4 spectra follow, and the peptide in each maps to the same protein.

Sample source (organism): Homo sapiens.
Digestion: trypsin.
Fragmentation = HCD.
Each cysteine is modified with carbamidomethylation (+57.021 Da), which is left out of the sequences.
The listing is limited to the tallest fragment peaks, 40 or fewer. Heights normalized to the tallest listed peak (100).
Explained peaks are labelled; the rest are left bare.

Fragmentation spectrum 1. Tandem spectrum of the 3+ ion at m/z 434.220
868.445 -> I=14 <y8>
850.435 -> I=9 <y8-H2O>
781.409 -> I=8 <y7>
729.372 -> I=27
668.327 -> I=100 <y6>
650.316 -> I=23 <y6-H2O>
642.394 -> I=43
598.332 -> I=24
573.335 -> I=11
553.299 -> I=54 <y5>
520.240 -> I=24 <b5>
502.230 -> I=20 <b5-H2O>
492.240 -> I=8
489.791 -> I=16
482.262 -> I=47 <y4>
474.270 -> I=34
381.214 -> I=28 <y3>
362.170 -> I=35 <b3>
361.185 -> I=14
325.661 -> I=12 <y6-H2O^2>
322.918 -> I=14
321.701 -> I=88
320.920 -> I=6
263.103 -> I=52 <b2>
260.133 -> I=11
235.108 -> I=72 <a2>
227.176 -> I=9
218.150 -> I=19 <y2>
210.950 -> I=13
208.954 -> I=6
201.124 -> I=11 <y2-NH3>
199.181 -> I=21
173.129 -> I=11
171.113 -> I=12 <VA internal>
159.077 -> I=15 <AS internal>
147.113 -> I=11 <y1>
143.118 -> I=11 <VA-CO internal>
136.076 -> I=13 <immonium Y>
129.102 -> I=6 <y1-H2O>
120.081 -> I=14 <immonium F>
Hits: {"DFVASIDATYAK": "99%"}

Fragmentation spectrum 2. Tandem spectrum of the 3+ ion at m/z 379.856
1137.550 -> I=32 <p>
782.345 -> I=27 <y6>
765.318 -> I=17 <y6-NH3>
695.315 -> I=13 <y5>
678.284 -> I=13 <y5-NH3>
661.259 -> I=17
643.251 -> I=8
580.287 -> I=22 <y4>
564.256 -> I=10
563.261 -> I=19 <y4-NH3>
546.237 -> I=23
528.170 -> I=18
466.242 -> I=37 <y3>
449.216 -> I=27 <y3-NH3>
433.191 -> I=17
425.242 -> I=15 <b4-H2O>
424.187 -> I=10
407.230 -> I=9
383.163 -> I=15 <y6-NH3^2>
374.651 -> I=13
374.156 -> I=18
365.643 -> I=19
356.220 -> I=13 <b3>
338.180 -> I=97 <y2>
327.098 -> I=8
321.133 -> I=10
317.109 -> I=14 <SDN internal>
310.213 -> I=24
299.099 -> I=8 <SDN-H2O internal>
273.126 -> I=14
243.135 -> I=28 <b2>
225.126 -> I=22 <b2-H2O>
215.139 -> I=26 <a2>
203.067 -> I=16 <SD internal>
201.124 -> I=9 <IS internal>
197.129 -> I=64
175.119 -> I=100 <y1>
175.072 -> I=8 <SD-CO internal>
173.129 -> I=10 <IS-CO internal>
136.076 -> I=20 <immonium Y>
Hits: {"ELISDNQYR": "99%"}

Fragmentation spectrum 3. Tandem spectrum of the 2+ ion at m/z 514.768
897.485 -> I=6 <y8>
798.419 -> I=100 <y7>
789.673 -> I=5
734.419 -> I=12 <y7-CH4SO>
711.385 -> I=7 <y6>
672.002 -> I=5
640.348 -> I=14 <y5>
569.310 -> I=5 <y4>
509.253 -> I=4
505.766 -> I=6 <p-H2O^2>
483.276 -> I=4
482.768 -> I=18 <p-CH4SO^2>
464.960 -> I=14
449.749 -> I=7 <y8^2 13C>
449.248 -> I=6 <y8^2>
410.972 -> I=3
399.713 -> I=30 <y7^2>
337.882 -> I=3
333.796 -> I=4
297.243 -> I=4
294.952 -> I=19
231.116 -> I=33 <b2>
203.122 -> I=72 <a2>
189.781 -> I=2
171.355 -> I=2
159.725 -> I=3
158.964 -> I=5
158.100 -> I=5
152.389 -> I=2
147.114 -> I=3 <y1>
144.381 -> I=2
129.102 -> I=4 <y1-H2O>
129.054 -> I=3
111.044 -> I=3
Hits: {"MVSAAFM[Oxidation]KK": "99%"}

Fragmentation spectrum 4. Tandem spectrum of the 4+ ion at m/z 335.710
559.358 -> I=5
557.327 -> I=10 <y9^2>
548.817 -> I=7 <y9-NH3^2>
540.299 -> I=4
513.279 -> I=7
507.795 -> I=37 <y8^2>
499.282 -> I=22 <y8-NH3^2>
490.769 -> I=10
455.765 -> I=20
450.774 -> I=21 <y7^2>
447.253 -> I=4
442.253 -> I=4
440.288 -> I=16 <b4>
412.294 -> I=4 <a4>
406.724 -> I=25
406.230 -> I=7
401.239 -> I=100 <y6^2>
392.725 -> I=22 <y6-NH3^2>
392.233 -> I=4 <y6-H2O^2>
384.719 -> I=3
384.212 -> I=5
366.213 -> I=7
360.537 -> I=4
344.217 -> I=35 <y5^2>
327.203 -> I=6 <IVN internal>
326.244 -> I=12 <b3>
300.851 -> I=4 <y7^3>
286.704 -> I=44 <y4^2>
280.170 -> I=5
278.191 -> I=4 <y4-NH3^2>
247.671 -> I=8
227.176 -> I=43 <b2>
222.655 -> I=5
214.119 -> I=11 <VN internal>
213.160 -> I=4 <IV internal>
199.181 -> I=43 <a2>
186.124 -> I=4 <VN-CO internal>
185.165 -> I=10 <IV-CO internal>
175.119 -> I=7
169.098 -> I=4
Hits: {"LIVNVNDLRRK": "99%"}

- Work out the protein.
  DNA replication licensing factor MCM3 (MCM3, P25205).

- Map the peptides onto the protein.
  ELISDNQYR (38-46), LIVNVNDLRRK (47-57), DFVASIDATYAK (82-93), MVSAAFMKK (562-570).

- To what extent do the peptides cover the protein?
  41 of 808 residues (5%).